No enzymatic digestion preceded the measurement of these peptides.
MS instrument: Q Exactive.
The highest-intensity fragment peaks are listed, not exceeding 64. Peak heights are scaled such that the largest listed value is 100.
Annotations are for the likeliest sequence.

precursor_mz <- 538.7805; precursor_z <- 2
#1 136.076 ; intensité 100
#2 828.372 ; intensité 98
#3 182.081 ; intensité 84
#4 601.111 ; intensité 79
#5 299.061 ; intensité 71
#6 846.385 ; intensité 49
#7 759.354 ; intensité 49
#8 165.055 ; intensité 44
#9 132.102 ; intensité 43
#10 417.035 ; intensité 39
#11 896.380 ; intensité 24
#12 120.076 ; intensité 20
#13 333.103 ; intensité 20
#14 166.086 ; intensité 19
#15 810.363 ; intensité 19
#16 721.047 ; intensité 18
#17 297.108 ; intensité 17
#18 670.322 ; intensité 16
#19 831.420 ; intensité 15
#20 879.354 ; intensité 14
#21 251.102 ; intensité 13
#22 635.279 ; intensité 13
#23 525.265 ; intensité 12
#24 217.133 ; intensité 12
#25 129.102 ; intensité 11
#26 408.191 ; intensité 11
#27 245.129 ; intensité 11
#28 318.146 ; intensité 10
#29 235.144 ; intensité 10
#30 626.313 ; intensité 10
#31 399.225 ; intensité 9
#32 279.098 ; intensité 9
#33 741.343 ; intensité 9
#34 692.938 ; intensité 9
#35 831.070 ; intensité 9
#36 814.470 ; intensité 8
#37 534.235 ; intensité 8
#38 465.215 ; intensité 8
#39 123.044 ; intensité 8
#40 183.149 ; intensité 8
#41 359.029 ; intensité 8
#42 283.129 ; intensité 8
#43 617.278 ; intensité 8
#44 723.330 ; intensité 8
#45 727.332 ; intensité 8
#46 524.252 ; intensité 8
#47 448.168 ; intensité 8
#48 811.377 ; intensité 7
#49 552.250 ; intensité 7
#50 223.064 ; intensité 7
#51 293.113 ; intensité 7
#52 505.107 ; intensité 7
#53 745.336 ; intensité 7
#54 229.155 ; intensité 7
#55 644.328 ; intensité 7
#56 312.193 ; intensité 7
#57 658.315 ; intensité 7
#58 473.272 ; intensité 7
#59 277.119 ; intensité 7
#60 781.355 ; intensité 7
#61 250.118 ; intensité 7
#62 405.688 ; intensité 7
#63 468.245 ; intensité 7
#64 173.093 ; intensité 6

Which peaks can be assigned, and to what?
132.102 y1
312.193 b3
399.225 b4
644.328 b7
759.354 b8
846.385 b9
468.245 b5-H2O
525.265 b6-H2O
626.313 b7-H2O
741.343 b8-H2O
828.372 b9-H2O

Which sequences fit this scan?
TPISSGTDSVL
Estimated confidence: confident, 99%
Not ruled out: none
Likely also present: FPYGSTQDY, 2+, precursor 539.23. Ions: y1 182.081, b2 245.129, y2 297.108, b3 408.191, b4 465.215, b5 552.250, b7 781.355, b8 896.380